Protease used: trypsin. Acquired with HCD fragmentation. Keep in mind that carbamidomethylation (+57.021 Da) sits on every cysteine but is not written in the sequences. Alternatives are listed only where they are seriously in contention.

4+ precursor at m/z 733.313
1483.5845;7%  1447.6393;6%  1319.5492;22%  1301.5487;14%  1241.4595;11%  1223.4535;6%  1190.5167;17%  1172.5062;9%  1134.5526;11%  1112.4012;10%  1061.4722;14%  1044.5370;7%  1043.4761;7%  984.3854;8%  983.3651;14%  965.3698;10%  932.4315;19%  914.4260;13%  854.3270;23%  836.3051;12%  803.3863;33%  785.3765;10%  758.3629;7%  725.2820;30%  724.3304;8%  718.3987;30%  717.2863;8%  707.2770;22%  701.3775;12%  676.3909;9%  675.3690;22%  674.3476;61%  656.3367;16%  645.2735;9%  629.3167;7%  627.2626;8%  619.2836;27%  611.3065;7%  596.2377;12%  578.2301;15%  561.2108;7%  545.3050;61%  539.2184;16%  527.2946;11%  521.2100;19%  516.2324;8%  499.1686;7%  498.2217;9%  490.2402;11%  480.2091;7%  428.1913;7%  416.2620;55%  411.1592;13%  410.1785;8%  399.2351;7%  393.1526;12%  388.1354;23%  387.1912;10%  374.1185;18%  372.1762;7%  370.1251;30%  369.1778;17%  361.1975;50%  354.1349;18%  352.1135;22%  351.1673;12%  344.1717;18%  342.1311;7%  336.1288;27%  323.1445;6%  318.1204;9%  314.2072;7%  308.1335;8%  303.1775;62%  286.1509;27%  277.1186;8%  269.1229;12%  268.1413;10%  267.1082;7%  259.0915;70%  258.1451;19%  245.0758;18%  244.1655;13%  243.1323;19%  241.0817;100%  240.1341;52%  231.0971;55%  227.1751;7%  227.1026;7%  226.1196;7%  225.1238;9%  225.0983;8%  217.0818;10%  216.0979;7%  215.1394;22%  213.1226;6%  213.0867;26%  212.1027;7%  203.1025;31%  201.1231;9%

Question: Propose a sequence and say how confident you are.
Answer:
  ESHGQGEEEEELEKEEEEEEEIQR 99%

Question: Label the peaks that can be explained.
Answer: EL-CO internal (215.1394) | b2 (217.0818) | SH internal (225.0983) | EL-H2O internal (225.1238) | EE-CO internal (231.0971) | EK-H2O internal (240.1341) | EE-H2O internal (241.0817) | EL internal (243.1323) | EK internal (258.1451) | EE internal (259.0915) | y2-NH3 (286.1509) | y2 (303.1775) | HGQ internal (323.1445) | b3-H2O (336.1288) | b3 (354.1349) | EEE-H2O internal (370.1251) | EEL internal (372.1762) | EEE internal (388.1354) | b4-H2O (393.1526) | y3-NH3 (399.2351) | SHGQ internal (410.1785) | b4 (411.1592) | y3 (416.2620) | EKEE internal (516.2324) | b5-H2O (521.2100) | y4-H2O (527.2946) | b5 (539.2184) | y4 (545.3050) | b6-H2O (578.2301) | b6 (596.2377) | y5-H2O (656.3367) | y5 (674.3476) | b7-H2O (707.2770) | y11++ (724.3304) | b7 (725.2820) | y6-H2O (785.3765) | y6 (803.3863) | b8-H2O (836.3051) | b8 (854.3270) | y7-H2O (914.4260) | y7 (932.4315) | b9-H2O (965.3698) | b9 (983.3651) | y8-H2O (1043.4761) | y8 (1061.4722) | b10 (1112.4012) | y9-H2O (1172.5062) | y9 (1190.5167) | b11-H2O (1223.4535) | b11 (1241.4595) | y10-H2O (1301.5487) | y10 (1319.5492) | y11 (1447.6393) | b13 (1483.5845)

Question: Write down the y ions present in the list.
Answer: y2, y3, y4, y5, y6, y7, y8, y9, y10 and y11.